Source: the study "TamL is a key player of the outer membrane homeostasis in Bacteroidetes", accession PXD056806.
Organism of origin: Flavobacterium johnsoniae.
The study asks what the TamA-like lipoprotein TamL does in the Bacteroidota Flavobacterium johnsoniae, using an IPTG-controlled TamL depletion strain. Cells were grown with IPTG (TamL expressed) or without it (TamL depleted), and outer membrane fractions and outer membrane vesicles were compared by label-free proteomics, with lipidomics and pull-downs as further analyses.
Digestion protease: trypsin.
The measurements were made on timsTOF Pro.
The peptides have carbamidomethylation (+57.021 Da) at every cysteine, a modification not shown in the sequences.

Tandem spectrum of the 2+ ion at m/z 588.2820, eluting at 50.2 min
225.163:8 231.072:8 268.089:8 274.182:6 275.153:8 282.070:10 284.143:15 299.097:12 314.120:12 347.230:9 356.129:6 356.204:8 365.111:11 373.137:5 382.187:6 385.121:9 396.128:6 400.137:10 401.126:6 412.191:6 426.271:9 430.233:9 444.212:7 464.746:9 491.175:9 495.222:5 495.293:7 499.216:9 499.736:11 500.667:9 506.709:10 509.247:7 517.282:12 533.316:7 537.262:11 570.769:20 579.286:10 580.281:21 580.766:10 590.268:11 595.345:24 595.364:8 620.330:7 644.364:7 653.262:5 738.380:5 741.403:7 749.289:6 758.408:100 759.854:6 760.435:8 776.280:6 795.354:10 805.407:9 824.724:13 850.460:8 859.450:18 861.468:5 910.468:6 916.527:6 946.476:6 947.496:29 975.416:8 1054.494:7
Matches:
* DNSTYTFSIK	secure
PTMs: none
Chemical formula: C52H78N12O19
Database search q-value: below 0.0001
Source protein: Uncharacterized lipoprotein YddW, UPF0748 family (SAMN05444388_106142, A0A1M5Q0T9)
Taxon: Flavobacterium johnsoniae
Matched peaks:
347.230 → y3
595.345 → y5
758.408 → y6
859.450 → y7
430.233 → y7^2
946.476 → y8
464.746 → y8-H2O^2
299.097 → b3-H2O
401.126 → b4-NH3
579.286 → parent-H2O^2
499.216 → int YTFS